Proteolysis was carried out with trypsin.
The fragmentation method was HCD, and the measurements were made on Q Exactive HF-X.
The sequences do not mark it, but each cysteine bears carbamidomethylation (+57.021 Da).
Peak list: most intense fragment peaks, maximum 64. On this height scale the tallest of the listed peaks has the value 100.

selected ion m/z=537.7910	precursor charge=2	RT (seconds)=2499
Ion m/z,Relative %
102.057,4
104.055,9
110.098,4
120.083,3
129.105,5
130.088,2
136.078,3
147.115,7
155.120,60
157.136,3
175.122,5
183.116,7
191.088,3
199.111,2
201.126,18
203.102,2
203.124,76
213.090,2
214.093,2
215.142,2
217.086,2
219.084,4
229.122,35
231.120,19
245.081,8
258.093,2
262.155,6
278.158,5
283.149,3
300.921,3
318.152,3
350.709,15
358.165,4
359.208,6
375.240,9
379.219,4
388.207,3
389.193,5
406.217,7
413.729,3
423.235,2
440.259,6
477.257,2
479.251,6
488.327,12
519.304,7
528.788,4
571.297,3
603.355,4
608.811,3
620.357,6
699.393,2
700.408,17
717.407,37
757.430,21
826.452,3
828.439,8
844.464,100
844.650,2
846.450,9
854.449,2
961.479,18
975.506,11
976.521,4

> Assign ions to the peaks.
104.06: Imm-M
175.12: y1
183.12: internal IS-H2O
191.09: internal MS-CO
201.13: internal IS
203.12: a2
213.09: internal PD
219.08: internal MS
231.12: b2
262.16: y2
318.15: b3
350.71: y6(2+)
375.24: y3
379.22: y7(2+)
413.73: y8-H2O(2+)
479.25: y9-H2O(2+)
488.33: y4
528.79: parent-H2O(2+)
603.36: y5
700.41: y6
757.43: y7
826.45: y8-H2O
844.46: y8
975.51: y9

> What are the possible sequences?
1) VMSGPDIISR (confident)
Likely interfering peptide: IDEPTLQMK/2 at m/z 537.79, with y1 147.12, b2 229.12, y2 278.16, b3 358.17, y3 406.22, y4 519.30, y6 717.41, y7 846.45, y8 961.48